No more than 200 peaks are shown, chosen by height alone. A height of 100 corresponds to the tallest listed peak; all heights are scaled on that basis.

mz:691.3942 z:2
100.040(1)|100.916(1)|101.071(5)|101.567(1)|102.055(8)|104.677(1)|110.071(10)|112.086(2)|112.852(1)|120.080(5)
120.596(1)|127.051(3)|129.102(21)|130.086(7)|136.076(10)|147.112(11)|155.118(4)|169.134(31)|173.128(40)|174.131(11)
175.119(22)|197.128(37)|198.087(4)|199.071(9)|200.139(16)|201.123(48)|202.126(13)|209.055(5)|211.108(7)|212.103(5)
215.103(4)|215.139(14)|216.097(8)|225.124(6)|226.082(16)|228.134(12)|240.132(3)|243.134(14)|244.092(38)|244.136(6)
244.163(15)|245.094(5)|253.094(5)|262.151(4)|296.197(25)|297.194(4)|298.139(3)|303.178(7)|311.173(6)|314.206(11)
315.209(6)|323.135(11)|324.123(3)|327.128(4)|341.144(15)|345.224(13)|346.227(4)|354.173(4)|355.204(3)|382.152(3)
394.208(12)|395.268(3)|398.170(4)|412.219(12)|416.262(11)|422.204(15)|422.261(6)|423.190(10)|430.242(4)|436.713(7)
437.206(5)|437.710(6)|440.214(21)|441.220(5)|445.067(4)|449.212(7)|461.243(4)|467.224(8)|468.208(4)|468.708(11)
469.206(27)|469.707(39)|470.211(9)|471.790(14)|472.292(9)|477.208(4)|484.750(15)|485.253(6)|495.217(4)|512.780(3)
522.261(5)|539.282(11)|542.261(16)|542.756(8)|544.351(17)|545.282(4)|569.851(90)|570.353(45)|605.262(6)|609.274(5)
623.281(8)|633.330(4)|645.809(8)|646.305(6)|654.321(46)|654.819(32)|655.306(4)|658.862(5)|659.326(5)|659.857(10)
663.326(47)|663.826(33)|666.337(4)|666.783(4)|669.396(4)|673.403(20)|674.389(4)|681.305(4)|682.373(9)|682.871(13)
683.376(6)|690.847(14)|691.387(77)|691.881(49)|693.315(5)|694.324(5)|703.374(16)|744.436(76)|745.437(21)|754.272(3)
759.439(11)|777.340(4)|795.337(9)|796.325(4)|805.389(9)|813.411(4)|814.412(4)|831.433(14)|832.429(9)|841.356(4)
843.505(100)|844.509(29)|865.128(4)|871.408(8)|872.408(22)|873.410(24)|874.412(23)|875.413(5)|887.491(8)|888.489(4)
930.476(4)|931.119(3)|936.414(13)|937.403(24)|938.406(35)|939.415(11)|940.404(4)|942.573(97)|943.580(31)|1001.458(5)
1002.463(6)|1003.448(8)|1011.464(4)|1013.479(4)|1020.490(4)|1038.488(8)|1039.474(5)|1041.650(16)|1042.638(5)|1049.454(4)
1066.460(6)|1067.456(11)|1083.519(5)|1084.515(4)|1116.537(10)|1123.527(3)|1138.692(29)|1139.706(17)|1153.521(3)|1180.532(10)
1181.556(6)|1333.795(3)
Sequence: ENPVVVAEKIQR, high, 99%
Modifications: none
Formula: C60H104N18O19
Theoretical neutral mass: 1380.7725 Da
Bonds covered: 10 of 11
Precursor neutral mass: 1380.774 Da
Order not shown by the fragments: E1-N2
Interpreted peaks: 101.071 immonium Q, 102.055 a1, 112.086 immonium R-17, 169.134 int PV-28, 175.119 y1, 197.128 int PV, 212.103 int NP, 216.097 a2, 226.082 b2-18, 244.092 b2, 245.094 b2 isotope, 296.197 int PVV, 303.178 y2, 311.173 int NPV, 323.135 b3-18, 324.123 b3-17, 341.144 b3, 395.268 int PVVV, 412.219 a4, 416.262 y3, 422.204 b4-18, 422.261 y7^2, 423.190 b4-17, 440.214 b4, 441.220 b4 isotope, 471.790 y8^2, 472.292 y8^2 isotope, 522.261 b5-17, 539.282 b5, 544.351 y4, 569.851 y10^2, 570.353 y10^2 isotope, 673.403 y5, 744.436 y6, 745.437 y6 isotope, 843.505 y7, 844.509 y7 isotope, 942.573 y8, 943.580 y8 isotope, 1041.650 y9, 1138.692 y10

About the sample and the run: The sample: run type: standard. Peptides were fragmented with HCD. The peptides are synthetic standards.